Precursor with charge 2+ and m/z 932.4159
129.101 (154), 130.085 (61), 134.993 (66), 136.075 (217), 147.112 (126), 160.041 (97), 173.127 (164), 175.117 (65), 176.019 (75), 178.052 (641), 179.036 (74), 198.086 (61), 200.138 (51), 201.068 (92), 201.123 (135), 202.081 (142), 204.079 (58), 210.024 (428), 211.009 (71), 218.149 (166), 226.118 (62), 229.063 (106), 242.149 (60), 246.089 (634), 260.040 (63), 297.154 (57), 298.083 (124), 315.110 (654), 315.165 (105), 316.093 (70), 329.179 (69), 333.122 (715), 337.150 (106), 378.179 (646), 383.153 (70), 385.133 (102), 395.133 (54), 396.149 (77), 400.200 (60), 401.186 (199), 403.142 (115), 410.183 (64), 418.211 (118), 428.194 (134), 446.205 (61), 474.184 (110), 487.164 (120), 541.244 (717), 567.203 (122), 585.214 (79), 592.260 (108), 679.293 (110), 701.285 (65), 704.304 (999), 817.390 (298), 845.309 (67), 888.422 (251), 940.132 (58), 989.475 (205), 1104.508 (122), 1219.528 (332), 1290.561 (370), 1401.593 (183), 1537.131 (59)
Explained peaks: 129.101 is y1-H2O | 130.085 is y1-NH3 | 136.075 is immonium Y | 147.112 is y1 | 200.138 is y2-H2O | 201.123 is y2-NH3 | 202.081 is int. NS | 218.149 is y2 | 229.063 is b2-NH3 | 242.149 is int. LQ | 246.089 is b2 | 297.154 is int. NSL-H2O | 315.110 is b3-H2O | 315.165 is int. NSL | 316.093 is b3-NH3 | 329.179 is int. SLQ | 333.122 is b3 | 378.179 is y3 | 403.142 is int. ADDT | 418.211 is a4 | 428.194 is b4-H2O | 446.205 is b4 | 487.164 is int. YYC[Carbamidomethyl] | 541.244 is y4 | 704.304 is y5 | 817.390 is y6 | 888.422 is y7 | 989.475 is y8 | 1104.508 is y9 | 1219.528 is y10 | 1290.561 is y11 | 1401.593 is y12-NH3
First choice: MNSLQADDTAIYYC[Carbamidomethyl]AK
Match confidence: very strong, 99%
Modifications: carbamidomethylation on C14
Monoisotopic mass: 1862.8179 Da
Mass error: -0.3 ppm
Matched intensity: 69%

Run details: The sample originates from Mus musculus. The study examines how loss of the IQ-motif protein IQCN causes sperm head defects and fertilization failure. Calmodulin was immunoprecipitated from testes of wild-type and Iqcn knockout mice (two per group) and co-precipitated proteins were quantified label-free by LC-MS to find calmodulin-binding proteins altered by IQCN loss. Experimental condition: strain: C57BL/6J; material: testis; time: 8 weeks of age; extract: calmodulin immunoprecipitation eluate. Enzymatic digestion was performed using trypsin. What were the spectra measured on? Q Exactive HF. Peaks come from MaxQuant's processed lists, in which most multiply charged fragments are given as 1+.